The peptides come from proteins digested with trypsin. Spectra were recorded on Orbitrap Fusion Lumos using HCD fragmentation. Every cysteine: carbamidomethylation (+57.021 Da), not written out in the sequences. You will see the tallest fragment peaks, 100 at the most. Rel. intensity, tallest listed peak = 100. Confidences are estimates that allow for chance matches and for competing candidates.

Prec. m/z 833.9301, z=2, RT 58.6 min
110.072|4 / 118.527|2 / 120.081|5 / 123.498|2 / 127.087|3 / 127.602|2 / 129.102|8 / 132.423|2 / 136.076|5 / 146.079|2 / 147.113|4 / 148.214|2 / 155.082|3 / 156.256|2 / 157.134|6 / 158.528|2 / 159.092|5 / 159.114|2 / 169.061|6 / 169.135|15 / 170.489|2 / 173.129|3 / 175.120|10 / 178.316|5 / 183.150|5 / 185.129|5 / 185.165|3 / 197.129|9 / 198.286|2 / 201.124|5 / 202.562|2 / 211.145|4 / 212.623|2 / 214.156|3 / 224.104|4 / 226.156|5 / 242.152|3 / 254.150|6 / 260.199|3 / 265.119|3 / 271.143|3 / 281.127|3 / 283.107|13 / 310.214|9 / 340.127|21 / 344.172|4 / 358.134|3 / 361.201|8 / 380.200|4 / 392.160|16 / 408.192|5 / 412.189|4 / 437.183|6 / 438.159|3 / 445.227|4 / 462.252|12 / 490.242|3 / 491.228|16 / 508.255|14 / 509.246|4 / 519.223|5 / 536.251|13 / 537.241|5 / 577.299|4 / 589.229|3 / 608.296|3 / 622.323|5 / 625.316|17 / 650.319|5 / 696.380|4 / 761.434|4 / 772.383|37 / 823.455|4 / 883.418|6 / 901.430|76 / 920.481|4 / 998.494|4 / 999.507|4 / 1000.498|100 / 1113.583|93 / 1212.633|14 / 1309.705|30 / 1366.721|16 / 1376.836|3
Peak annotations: y1 = 175.120, y2 = 361.201, y3 = 462.252, y4 = 625.316, y5 = 772.383, y6 = 901.430, y7 = 1000.498, y8 = 1113.583, y9 = 1212.633, y10 = 1309.705, y11 = 1366.721, b4 = 358.134, y2-NH3 = 344.172, y3-NH3 = 445.227, y4-NH3 = 608.296, y6-H2O = 883.418, b2-H2O = 169.061, b3-H2O = 283.107, b4-H2O = 340.127, b5-H2O = 437.183, b5-NH3 = 438.159, b6-H2O = 536.251, b6-NH3 = 537.241, b7-NH3 = 650.319, internal-GP-CO = 127.087, internal-GP = 155.082, internal-PV-CO = 169.135, internal-PV = 197.129, internal-GPV = 254.150, internal-YT = 265.119, internal-PVL = 310.214, internal-FYT = 412.189, imm. F = 120.081, imm. Y = 136.076, imm. W = 159.092
Rank 1: EGNGPVLVEFYTWR (90%)
Chemical formula: C78H111N19O22; Monoisotopic mass: 1665.8151 Da; Precursor mass error: +18.3 ppm; Neutral mass: 1665.846 Da; Residues the ladder does not order: E1-N3